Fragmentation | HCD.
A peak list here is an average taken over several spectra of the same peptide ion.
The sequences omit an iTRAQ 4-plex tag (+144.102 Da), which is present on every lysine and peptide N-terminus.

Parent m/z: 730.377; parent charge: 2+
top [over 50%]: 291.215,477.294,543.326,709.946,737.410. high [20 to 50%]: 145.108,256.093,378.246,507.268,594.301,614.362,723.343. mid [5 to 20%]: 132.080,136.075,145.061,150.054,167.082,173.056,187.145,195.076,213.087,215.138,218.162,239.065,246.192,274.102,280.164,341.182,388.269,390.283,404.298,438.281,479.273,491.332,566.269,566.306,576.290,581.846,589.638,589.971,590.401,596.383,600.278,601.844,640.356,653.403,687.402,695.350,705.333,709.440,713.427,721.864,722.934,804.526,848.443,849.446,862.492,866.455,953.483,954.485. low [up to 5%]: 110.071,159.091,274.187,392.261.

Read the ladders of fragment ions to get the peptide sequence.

Precursor m/z = 730.377, charge = 2+, neutral mass = 1458.739 Da.

y series, C-terminal residue first, counted from water plus a proton (19.018):
y1 291.215: +272.197 = K(+144.10)
y2 477.294: +186.079 = W
y3 640.356: +163.062 = Y
y4 737.410: +97.054 = P
y5 866.455: +129.045 = E
y6 953.483: +87.028 = S
The gap from the last y ion to the whole peptide (MH+) is 506.26, which corresponds to an unread stretch

b series from the N-terminal end, starting value H+ (1.007):
b? 507.268: +506.261 = an unread stretch
b? 594.301: +87.033 = S
b? 723.343: +129.042 = E

Partial sequence: (506.261 Da)SEPYWK.

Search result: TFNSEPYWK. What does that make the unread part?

(itraq4)-TFN accounts for the 506.261 gap (calc. 506.261).
The peptide's calculated mass is 1458.739 Da.

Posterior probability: 99%
Fragment ions: {"y1": 291.215, "y2": 477.294, "y3": 640.356, "y4": 737.410, "y5": 866.455, "y6": 953.483, "b3": 507.268, "b4": 594.301, "b5": 723.343, "y1-NH3": 274.187, "y5-H2O": 848.443, "b4-H2O": 576.290, "b5-H2O": 705.333, "a1": 218.162, "a3": 479.273, "a4": 566.306, "a5": 695.350, "prec-NH3^2": 721.864, "imm. Y": 136.075, "imm. W": 159.091, "whole tag": 145.108}